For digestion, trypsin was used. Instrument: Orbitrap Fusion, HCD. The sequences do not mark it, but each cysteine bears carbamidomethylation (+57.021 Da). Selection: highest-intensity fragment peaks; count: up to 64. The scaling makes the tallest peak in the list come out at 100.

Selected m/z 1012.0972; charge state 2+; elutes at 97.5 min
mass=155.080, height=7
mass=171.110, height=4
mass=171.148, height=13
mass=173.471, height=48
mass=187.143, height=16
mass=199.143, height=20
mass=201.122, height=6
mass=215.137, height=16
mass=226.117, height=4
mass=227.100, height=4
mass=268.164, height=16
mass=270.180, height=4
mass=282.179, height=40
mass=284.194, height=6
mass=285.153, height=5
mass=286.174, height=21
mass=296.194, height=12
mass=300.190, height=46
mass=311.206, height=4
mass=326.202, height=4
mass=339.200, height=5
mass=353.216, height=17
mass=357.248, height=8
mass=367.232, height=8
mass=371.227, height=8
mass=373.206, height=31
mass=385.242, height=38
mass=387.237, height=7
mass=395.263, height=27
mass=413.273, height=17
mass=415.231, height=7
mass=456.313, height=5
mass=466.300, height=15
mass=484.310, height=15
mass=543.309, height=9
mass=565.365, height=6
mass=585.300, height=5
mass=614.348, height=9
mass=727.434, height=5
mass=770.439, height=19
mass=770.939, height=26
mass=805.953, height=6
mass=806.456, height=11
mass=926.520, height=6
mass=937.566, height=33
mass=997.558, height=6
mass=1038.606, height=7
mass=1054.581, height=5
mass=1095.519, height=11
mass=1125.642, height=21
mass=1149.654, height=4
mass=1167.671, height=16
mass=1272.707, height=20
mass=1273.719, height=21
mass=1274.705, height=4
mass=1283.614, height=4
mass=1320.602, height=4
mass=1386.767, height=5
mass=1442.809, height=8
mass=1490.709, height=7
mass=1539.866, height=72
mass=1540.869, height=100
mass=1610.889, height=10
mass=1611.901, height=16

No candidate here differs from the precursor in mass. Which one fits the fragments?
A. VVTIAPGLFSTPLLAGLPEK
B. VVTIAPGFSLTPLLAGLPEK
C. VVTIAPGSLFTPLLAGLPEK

A, which is VVTIAPGLFSTPLLAGLPEK. Matched b and y ion counts: 17 for A, 15 for B and 15 for C.

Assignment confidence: near certain
Peak labels: 1540.869 y(15)+ M+1, 1539.866 y(15)+, 300.190 b(3)+, 282.179 b(3)-H2O+, 385.242 internal VTIA, 937.566 y(9)+, 373.206 y(3)+, 395.263 b(4)-H2O+, 770.939 y(15)++ M+1, 1125.642 y(11)+, 286.174 internal TIA, 1273.719 y(12)+ M+1, 199.143 b(2)+, 1272.707 y(12)+, 770.439 y(15)++, 413.273 b(4)+, 215.137 internal TI, 1611.901 y(16)+ M+1, 187.143 internal TI-CO, 268.164 internal PGL, 484.310 b(5)+, 466.300 b(5)-H2O+, 171.148 a(2)+, 806.456 y(16)++ M+1, 1610.889 y(16)+, 543.309 y(5)+, 614.348 y(6)+, 1442.809 y(14)+, 1038.606 y(10)+, 415.231 internal PGLF, 155.080 internal PG, 201.122 internal VT, 565.365 internal PLLAGL, 805.953 y(16)++, 727.434 y(7)+, 456.313 a(5)+, 339.200 internal IAPG, 226.117 internal APG, 227.100 internal PE, 171.110 internal GL